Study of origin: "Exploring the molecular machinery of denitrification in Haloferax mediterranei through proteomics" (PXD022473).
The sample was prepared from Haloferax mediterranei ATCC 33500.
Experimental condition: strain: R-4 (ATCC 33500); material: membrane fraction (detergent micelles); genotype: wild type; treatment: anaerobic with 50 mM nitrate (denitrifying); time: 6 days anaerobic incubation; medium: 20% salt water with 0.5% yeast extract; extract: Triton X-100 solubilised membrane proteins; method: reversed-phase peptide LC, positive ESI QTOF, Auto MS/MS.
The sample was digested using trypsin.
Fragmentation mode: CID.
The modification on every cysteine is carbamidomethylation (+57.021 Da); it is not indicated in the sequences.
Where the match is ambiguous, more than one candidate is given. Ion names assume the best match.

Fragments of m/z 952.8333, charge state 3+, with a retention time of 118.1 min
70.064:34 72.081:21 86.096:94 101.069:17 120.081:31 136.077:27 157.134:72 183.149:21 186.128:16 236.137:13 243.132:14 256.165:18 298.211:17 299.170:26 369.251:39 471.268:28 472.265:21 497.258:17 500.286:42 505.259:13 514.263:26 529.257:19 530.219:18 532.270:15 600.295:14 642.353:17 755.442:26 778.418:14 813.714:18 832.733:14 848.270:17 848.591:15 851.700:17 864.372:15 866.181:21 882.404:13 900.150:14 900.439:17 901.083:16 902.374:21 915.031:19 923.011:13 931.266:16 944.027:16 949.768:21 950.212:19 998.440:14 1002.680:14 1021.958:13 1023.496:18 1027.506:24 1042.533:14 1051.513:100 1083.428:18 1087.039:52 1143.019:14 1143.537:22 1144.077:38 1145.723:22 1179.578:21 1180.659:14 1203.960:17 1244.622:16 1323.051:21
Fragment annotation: nothing assigned
Shortlist: no confident match
Neutral mass: 2855.478 Da